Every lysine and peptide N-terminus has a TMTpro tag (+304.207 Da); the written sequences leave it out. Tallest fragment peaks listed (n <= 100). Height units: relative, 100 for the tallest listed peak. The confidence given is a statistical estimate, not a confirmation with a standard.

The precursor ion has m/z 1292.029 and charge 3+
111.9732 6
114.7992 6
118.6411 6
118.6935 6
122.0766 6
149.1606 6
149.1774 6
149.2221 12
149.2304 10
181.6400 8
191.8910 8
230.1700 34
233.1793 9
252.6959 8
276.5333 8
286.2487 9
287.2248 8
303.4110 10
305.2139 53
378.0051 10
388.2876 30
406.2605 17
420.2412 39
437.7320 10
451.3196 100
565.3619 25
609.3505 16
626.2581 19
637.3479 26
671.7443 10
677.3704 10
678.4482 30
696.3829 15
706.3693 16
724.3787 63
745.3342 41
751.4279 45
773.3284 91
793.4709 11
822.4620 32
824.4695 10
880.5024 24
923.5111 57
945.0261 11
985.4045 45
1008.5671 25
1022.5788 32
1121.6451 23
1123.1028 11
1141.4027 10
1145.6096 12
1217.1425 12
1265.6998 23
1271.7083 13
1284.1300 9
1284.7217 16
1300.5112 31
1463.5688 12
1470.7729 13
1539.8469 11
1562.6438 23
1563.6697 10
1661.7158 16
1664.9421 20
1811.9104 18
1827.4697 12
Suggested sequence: TGSSSPPGGLSKPGSQLDSM[+15.9949]LGSLQSDLNK
Match confidence: 0.90
Formula: C146[13C]21H280N38[15N]6O57S
Cleavages seen: 13 of 29
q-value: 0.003
Protein match: Paxillin (Pxn, Q8VI36)
Measured neutral mass: 3873.065 Da
Order taken from the database: G2-S4, P6-L10, S11-K12, P13-L21, G22-S23
Fragment matches: [(451.3196, "y1"), (724.3787, "b5"), (305.2139, "intact tag"), (678.4482, "y3"), (637.3479, "b4"), (565.3619, "y2"), (1008.5671, "y6"), (880.5024, "y5"), (1265.6998, "y9"), (1121.6451, "y7"), (1664.9421, "b12"), (406.2605, "b1"), (706.3693, "b5-H2O"), (609.3505, "a4"), (696.3829, "a5"), (1145.6096, "b10"), (793.4709, "y4"), (1123.1028, "b18-NH3²⁺"), (824.4695, "b12-NH3²⁺")]

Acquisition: The sample comes from Mus musculus. Digestion of the proteins employed trypsin. Measurements were performed with Orbitrap Fusion Lumos as the instrument.